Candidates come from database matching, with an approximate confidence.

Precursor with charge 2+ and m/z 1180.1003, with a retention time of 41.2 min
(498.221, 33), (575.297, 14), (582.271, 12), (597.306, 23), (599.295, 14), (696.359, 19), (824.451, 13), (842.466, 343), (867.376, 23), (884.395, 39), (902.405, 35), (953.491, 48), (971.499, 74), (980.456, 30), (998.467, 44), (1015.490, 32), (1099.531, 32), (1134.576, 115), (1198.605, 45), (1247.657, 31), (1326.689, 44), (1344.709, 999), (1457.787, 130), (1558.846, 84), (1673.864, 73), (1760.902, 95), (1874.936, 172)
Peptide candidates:
* INAWNSDTLPIYEPGLDDVVK - 99%
Modifications: none | Molecular formula: C107H163N25O35 | Calculated mass: 2358.1743 Da | Explained intensity: 93% | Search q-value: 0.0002 | Observed mass: 2358.186 Da | Stretches of unproven order: I1-W4, P14-L16, D17-K21
Assigned peaks: y12+ at 1344.709; y8+ at 842.466; y17+ at 1874.936; y13+ at 1457.787; y10+ at 1134.576; y16+ at 1760.902; y14+ at 1558.846; y9+ at 971.499; y15+ at 1673.864; y9-H2O+ at 953.491; y12-H2O+ at 1326.689; b9-NH3+ at 998.467; b8-H2O+ at 884.395; b8+ at 902.405; PGLDD internal at 498.221; b9+ at 1015.490; y11+ at 1247.657; y5+ at 575.297; b5+ at 599.295; y8-H2O+ at 824.451; b5-NH3+ at 582.271

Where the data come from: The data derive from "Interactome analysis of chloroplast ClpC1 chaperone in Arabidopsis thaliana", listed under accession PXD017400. Species: Arabidopsis thaliana. Experimental condition: material: rosette leaf, StrepTactin affinity eluate. The protease here was trypsin. Spectrometer: Q Exactive.